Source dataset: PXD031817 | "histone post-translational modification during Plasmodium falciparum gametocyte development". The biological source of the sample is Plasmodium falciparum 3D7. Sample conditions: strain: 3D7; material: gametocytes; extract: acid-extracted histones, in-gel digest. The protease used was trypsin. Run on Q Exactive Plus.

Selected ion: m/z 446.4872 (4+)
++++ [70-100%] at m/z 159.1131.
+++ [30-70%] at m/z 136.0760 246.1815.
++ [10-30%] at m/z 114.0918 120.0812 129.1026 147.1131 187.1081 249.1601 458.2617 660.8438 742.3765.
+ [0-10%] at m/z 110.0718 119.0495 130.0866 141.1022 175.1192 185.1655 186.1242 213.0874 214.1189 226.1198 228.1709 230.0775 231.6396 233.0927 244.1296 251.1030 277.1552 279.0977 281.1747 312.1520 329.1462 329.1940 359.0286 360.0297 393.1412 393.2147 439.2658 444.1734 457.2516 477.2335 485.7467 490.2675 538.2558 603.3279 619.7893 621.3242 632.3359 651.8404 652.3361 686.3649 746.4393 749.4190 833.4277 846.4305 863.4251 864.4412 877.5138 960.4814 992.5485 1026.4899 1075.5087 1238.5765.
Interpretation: SVLYDNVDKKYPDVK 99%
PTMs: none; Chemical formula: C81H127N19O26; Taxon: Plasmodium falciparum; Neutral mass: 1781.920 Da
Matched peaks: y1 at 147.1131, y2 at 246.1815, y4 at 458.2617, y5 at 621.3242, y6 at 749.4190, y7 at 877.5138, y7^2+ at 439.2658, y8 at 992.5485, y10^2+ at 603.3279, y11^2+ at 660.8438, y12^2+ at 742.3765, b2 at 187.1081, y1-18 at 129.1026, y1-17 at 130.0866, y2-18 at 228.1709, y11-18^2+ at 651.8404, y11-17^2+ at 652.3361, a2 at 159.1131, internal NV-28 at 186.1242, internal PD at 213.0874, internal NV at 214.1189, internal DN at 230.0775, internal DK at 244.1296, internal LY-28 at 249.1601, internal YD-28 at 251.1030, internal LY at 277.1552, internal YD at 279.0977, internal DNV at 329.1462, internal YDN at 393.1412, internal DNVD at 444.1734, Y immonium at 136.0760